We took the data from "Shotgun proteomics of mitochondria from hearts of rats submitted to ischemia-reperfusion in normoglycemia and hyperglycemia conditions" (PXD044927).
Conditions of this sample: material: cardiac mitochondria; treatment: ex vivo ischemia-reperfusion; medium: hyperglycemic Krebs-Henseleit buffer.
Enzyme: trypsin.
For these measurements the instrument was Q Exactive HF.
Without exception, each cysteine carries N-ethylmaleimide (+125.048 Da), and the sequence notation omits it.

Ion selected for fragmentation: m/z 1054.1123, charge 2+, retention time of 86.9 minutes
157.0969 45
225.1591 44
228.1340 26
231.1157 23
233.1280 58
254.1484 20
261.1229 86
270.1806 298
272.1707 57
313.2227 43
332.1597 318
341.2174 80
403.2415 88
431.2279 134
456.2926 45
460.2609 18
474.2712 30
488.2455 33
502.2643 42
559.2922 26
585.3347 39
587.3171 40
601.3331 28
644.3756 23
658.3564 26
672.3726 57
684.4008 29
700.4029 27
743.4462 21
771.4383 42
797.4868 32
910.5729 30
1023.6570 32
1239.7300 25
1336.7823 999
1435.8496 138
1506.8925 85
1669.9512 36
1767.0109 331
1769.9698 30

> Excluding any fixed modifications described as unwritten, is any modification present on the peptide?
No, none.

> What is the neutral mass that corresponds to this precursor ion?
2106.210 Da, obtained as 2 × (m/z − 1.00728).

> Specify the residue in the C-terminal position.
R = arginine.

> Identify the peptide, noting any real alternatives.
1. GVLAPYAVPSELLLVEAIPR (almost certain, 99%)

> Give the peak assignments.
1336.7823: y12, 1767.0109: y16, 332.1597: int APY, 270.1806: b3, 1435.8496: y13, 431.2279: int PYAV, 261.1229: int PY, 1506.8925: y14, 341.2174: b4, 233.1280: int PY-CO, 272.1707: y2, 672.3726: b7, 157.0969: b2, 456.2926: y4, 313.2227: a4, 771.4383: b8, 585.3347: y5, 1669.9512: y15, 1023.6570: y9, 797.4868: y7, 910.5729: y8, 684.4008: y6, 601.3331: b6, 1239.7300: y11, 644.3756: a7, 743.4462: a8